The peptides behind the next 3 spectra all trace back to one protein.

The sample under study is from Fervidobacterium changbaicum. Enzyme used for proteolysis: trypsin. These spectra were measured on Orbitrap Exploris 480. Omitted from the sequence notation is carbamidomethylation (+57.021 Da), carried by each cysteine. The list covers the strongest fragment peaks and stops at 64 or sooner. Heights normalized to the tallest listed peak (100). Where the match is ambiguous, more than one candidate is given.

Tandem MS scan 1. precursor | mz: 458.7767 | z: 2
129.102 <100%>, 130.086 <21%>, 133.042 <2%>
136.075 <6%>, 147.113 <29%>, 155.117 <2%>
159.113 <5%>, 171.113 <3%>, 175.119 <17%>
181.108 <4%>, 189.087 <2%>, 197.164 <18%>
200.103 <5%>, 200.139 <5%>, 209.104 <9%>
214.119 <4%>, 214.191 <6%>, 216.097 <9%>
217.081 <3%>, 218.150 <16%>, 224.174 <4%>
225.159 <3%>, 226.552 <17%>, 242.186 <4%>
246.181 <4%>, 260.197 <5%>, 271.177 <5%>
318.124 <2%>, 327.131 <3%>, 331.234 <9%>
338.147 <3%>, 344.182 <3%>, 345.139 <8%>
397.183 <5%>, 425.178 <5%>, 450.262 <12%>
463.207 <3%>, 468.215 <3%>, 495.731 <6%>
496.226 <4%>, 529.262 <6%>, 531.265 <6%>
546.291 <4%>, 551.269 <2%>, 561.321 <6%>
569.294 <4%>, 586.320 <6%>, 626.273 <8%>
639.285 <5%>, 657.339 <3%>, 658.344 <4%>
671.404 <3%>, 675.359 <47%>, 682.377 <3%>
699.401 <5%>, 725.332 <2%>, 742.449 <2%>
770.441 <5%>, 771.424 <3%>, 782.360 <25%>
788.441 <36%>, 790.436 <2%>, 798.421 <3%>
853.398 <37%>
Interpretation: KINTELAK
Certainty: 99%
Annotated peaks: 129.102 y1-H2O, 130.086 y1-NH3, 147.113 y1, 200.139 y2-H2O, 214.191 a2, 218.150 y2, 224.174 b2-H2O, 225.159 b2-NH3, 242.186 b2, 327.131 int NTE-H2O, 331.234 y3, 344.182 int TEL, 345.139 int NTE, 450.262 prec-NH3++, 561.321 y5, 569.294 b5-NH3, 586.320 b5, 658.344 y6-NH3, 671.404 a6, 675.359 y6, 682.377 b6-NH3, 699.401 b6, 742.449 a7, 770.441 b7, 771.424 y7-NH3, 788.441 y7

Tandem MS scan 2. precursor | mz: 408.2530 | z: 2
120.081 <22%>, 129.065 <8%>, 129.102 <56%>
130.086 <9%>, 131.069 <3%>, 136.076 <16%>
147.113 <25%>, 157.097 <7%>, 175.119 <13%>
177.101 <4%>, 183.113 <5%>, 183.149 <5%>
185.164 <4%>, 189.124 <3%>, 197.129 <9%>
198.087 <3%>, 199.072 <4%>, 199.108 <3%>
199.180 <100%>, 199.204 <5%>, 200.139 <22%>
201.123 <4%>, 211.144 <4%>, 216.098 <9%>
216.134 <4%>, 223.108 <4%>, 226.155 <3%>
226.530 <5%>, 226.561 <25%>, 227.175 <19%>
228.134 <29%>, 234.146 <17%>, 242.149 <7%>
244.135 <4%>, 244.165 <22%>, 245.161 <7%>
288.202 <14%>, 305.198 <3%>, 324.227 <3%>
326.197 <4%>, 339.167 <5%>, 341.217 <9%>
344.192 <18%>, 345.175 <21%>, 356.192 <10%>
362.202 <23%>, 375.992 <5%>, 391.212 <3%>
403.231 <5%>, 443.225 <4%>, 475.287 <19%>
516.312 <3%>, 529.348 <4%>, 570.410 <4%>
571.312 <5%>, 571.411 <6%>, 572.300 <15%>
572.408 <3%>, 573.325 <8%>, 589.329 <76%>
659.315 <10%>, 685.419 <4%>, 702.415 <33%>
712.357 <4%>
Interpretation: LLNIQSK
Certainty: 99%
Annotated peaks: 129.102 y1-H2O, 130.086 y1-NH3, 147.113 y1, 198.087 int QS-H2O, 199.180 a2, 200.139 int LN-CO, 216.098 int QS, 216.134 y2-H2O, 227.175 b2, 228.134 int LN, 234.146 y2, 242.149 int IQ, 341.217 b3, 344.192 y3-H2O, 345.175 y3-NH3, 356.192 int NIQ, 362.202 y3, 443.225 int NIQS, 475.287 y4, 572.300 y5-NH3, 589.329 y5, 702.415 y6

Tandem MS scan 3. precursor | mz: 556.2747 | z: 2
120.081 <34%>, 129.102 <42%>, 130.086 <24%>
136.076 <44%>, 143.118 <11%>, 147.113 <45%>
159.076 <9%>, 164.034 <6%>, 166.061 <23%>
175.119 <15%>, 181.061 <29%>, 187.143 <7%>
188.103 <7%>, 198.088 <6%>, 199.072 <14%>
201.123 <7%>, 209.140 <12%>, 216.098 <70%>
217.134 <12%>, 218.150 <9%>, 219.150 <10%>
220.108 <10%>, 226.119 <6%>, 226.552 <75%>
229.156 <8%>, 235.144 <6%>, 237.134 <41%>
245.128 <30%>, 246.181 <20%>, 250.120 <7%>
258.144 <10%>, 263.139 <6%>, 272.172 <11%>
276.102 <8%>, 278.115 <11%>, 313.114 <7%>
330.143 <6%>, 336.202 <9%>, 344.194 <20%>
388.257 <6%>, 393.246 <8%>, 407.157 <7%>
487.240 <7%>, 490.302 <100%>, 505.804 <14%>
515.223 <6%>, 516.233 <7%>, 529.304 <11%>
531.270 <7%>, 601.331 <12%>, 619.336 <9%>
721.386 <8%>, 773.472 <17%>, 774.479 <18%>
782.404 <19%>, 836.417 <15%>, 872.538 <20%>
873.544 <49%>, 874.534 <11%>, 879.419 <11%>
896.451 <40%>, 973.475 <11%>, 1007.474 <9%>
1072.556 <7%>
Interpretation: SQNYEPFVK
Certainty: 99%
Annotated peaks: 120.081 imm. F, 129.102 y1-H2O, 130.086 y1-NH3, 136.076 imm. Y, 147.113 y1, 188.103 a2, 198.088 b2-H2O, 199.072 b2-NH3, 216.098 b2, 217.134 int PF-CO, 229.156 y2-NH3, 245.128 int PF, 246.181 y2, 250.120 int NY-CO, 278.115 int NY, 313.114 b3-NH3, 330.143 b3, 344.194 int PFV, 393.246 y3, 407.157 int NYE, 490.302 y4, 601.331 y5-H2O, 619.336 y5, 782.404 y6, 879.419 y7-NH3, 896.451 y7, 1007.474 y8-NH3

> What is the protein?
ABC transporter permease (CBS1_02375, A0ABX5QQS1).

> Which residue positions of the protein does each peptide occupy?
KINTELAK (386-393), LLNIQSK (432-438), SQNYEPFVK (484-492).

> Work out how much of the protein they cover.
24 out of 803 residues (3%).